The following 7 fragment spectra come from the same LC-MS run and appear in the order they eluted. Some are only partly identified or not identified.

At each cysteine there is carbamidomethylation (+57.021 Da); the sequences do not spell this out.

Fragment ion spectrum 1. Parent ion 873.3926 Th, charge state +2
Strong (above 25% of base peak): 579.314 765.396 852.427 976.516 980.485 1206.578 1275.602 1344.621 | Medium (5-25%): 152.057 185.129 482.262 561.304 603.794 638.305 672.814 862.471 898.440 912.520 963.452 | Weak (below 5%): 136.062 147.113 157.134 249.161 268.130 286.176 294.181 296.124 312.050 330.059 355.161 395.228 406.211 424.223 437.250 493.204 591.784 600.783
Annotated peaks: 147.11 -> y1, 157.13 -> a2, 185.13 -> b2, 286.18 -> b3, 294.18 -> y2, 355.16 -> int. PEQ, 395.23 -> y3, 482.26 -> y4, 561.30 -> y5-H2O, 579.31 -> y5, 603.79 -> y10 2+, 638.31 -> y11-H3PO4 2+, 765.40 -> y6, 852.43 -> y7, 963.45 -> y8-NH3, 980.49 -> y8, 1206.58 -> y10, 1275.60 -> y11-H3PO4
Assignment: LATSS(ph)PEQSWPSTFK - 0.98
Modifications: phosphorylation on S5
Bonds covered: 11 of 14
Neutral mass: 1744.771 Da

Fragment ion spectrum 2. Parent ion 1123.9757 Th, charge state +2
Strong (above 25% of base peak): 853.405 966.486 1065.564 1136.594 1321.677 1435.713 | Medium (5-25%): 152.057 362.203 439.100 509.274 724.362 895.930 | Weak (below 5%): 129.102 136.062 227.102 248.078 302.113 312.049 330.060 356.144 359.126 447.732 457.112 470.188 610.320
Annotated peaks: 129.10 -> y1-H2O, 227.10 -> int. PE, 356.14 -> int. PEE, 362.20 -> y3, 470.19 -> int. PEEN, 509.27 -> y4, 610.32 -> y5, 724.36 -> y6, 853.41 -> y7, 895.93 -> y16 2+, 966.49 -> y8, 1065.56 -> y9, 1136.59 -> y10, 1321.68 -> y12, 1435.71 -> y13
Assignment: SDSS(ph)PEENGQAVLENTFSQK - 0.80 / SDS(ph)SPEENGQAVLENTFSQK - 0.15
The doubt is over which residue is modified.
Neutral mass: 2245.937 Da

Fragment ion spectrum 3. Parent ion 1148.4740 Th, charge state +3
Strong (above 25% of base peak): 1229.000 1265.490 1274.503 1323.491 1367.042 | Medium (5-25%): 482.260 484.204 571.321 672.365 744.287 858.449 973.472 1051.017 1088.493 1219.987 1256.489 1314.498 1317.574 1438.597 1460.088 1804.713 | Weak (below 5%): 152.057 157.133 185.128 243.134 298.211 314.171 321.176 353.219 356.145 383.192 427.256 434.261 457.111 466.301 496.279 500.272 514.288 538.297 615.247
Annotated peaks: 157.13 -> a2, 185.13 -> b2, 243.13 -> int. LE, 298.21 -> b3, 314.17 -> int. ALE, 321.18 -> y3, 356.15 -> int. PEE, 427.26 -> b4, 434.26 -> y4, 484.20 -> int. QPEE, 496.28 -> b5-H2O, 514.29 -> b5, 571.32 -> y5, 615.25 -> int. PEEQM, 672.37 -> y6, 744.29 -> int. PEEQME, 858.45 -> y7, 973.47 -> y8, 1088.49 -> y9, 1274.50 -> y23-H3PO4 2+, 1314.50 -> y23-H2O 2+, 1317.57 -> y12, 1323.49 -> y23 2+, 1367.04 -> y25-H3PO4 2+, 1460.09 -> y27-H3PO4 2+, 1804.71 -> y17-H3PO4
Assignment: IALESVGQPEEQMESGNCS(ph)GGDDDWTHLSSK - 0.55 / IALESVGQPEEQMES(ph)GNCSGGDDDWTHLSSK - 0.45
The doubt is over which residue is modified.
Neutral mass: 3442.400 Da

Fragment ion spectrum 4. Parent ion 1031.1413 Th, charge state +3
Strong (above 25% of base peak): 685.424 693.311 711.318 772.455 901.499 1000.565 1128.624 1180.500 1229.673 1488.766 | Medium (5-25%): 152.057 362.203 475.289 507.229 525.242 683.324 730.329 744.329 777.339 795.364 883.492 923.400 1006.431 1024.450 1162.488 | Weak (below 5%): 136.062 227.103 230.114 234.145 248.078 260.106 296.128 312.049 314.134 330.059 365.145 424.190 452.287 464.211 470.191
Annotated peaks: 227.10 -> int. PE, 230.11 -> int. TQ, 234.15 -> y2, 260.11 -> int. MQ, 314.13 -> int. PDT, 362.20 -> y3, 424.19 -> b4, 452.29 -> int. PLLQ, 475.29 -> y4, 507.23 -> b5-H2O, 525.24 -> b5, 683.32 -> a6, 685.42 -> y6, 693.31 -> b6-H2O, 711.32 -> b6, 772.46 -> y7, 883.49 -> y8-H2O, 901.50 -> y8, 923.40 -> b8, 1000.57 -> y9, 1006.43 -> b9-H2O, 1024.45 -> b9, 1128.62 -> y10, 1180.50 -> b11-H3PO4, 1229.67 -> y11, 1488.77 -> y13
Assignment: GHTQTWPDTSS(ph)PEVMQTQVESPLLQSK - 0.80 / GHTQTWPDTS(ph)SPEVMQTQVESPLLQSK - 0.20
The doubt is over which residue is modified.
Neutral mass: 3090.402 Da

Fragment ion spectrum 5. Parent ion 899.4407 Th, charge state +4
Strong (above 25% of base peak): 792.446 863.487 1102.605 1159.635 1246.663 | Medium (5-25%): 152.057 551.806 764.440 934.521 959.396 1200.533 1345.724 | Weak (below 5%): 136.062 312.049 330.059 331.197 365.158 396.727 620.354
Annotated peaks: 365.16 -> b4-H3PO4, 396.73 -> y7 2+, 551.81 -> y11 2+, 792.45 -> y7, 863.49 -> y8, 934.52 -> y9, 959.40 -> b9, 1102.61 -> y11, 1159.64 -> y12, 1200.53 -> b12, 1246.66 -> y13, 1345.72 -> y14
Assignment: AHSS(ph)PASLQLGAVS(ph)PGTLTASGVVSGPAAAPAAQHLR - 0.40 / AHSS(ph)PASLQLGAVSPGTLTAS(ph)GVVSGPAAAPAAQHLR - 0.10 / AHS(ph)SPASLQLGAVS(ph)PGTLTASGVVSGPAAAPAAQHLR - 0.10 / AHSSPAS(ph)LQLGAVS(ph)PGTLTASGVVSGPAAAPAAQHLR - 0.05
The doubt is over which residue is modified.
Neutral mass: 3593.734 Da

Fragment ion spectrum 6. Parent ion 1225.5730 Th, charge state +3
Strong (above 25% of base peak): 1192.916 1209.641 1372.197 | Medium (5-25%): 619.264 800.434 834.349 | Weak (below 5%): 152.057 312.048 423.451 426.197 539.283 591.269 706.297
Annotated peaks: 591.27 -> a5, 619.26 -> b5, 706.30 -> b6, 800.43 -> y14 2+, 834.35 -> b7, 1192.92 -> parent-H3PO4 3+, 1209.64 -> y11, 1372.20 -> y26-H3PO4 2+
Assignment: (pyro)-QSPWHSQPAGVYASSS(ph)VQDFSRPPPQLLSTSNR - 0.20 / (pyro)-QSPWHSQPAGVYAS(ph)SSVQDFSRPPPQLLSTSNR - 0.20 / (pyro)-QSPWHSQPAGVYASS(ph)SVQDFSRPPPQLLSTSNR - 0.20
The doubt is over which residue is modified.
Neutral mass: 3673.697 Da

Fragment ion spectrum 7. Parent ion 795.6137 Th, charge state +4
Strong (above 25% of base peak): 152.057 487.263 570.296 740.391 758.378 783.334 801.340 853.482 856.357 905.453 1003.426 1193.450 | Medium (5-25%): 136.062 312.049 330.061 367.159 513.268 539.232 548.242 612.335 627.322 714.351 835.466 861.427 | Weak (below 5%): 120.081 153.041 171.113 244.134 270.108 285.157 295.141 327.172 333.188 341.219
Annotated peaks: 120.08 -> imm. F, 171.11 -> b2, 244.13 -> y5 2+, 270.11 -> int. PGD, 285.16 -> int. GVQ, 333.19 -> y3, 341.22 -> b4, 367.16 -> int. PPGD, 487.26 -> y5, 513.27 -> b6, 570.30 -> y6-H3PO4, 612.34 -> b7, 740.39 -> b8, 758.38 -> y8-H3PO4, 835.47 -> b9-H2O, 853.48 -> b9, 856.36 -> y8, 905.45 -> y9-H3PO4, 1003.43 -> y9
Assignment: VALGDGVQLPPGDYSTT(ph)PGGTLFSTT(ph)PGGTR - 0.50 / VALGDGVQLPPGDYS(ph)TTPGGTLFSTT(ph)PGGTR - 0.20 / VALGDGVQLPPGDYST(ph)TPGGTLFSTT(ph)PGGTR - 0.15
The doubt is over which residue is modified.
Neutral mass: 3178.426 Da

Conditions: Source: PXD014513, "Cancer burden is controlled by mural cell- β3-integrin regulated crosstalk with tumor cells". The sample originates from Mus musculus. Recorded for this sample: extract: TiO2 phosphopeptide enrichment. Enzyme: trypsin. The peptides were measured on Q Exactive Plus.